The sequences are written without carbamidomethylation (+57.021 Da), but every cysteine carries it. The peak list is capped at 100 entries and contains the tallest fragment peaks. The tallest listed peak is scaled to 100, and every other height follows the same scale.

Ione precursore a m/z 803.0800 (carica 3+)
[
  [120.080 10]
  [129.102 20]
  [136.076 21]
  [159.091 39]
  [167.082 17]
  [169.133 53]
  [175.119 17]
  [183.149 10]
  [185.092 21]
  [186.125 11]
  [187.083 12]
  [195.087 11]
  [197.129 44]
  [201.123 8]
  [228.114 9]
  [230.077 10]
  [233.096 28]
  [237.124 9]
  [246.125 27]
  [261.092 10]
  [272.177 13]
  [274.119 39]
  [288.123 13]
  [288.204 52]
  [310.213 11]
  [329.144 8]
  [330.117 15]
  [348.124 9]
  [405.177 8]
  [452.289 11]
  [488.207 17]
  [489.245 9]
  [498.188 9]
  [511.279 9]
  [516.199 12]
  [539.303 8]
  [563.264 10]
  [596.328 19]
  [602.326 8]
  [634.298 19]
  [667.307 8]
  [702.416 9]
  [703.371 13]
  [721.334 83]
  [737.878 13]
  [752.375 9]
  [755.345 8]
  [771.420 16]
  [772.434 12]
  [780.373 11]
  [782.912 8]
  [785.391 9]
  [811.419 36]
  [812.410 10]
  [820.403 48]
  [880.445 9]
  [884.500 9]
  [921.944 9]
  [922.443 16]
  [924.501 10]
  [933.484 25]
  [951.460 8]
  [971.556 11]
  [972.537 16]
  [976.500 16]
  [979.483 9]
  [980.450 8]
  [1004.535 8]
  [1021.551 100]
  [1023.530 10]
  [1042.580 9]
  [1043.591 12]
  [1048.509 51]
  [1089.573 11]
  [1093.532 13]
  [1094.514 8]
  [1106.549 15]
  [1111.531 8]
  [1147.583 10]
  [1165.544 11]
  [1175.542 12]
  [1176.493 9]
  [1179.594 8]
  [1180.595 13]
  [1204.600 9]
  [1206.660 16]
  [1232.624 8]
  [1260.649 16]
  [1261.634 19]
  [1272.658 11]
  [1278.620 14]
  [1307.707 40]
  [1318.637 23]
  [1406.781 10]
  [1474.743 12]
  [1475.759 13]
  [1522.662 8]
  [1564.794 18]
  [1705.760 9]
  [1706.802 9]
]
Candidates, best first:
1. PVIAAIHGGCIGGGVDLVSACDIR [99%]
Monoisotopic mass: 2406.2148 Da
Precursor mass error: +1.4 ppm
Matched intensity: 37%
Organism: Mus musculus
Precursor neutral mass: 2406.218 Da
Stretches of unproven order: P1-V2, G8-C10, C21-D22
Fragment annotation: a2 169.133, y1 175.119, b2 197.129, y2 288.204, b3 310.213, int GGVD 329.144, b5 452.289, y4 563.264, b13++ 602.326, y5 634.298, b7 702.416, y6 721.334, b16++ 737.878, y7 820.403, y18++ 921.944, y18++ 13C 922.443, y8 933.484, b10 976.500, y9 1048.509, b11 1089.573, y10 1147.583, y11 1204.600, b14 1260.649, y12 1261.634, y13 1318.637, b16 1474.743, b16 13C 1475.759

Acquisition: The sample was obtained from Mus musculus. Recorded for this sample: material: liver; extract: carbamyl-lysine peptide immunoenrichment. The protease used was trypsin. Which instrument and fragmentation? Orbitrap Fusion Lumos and HCD.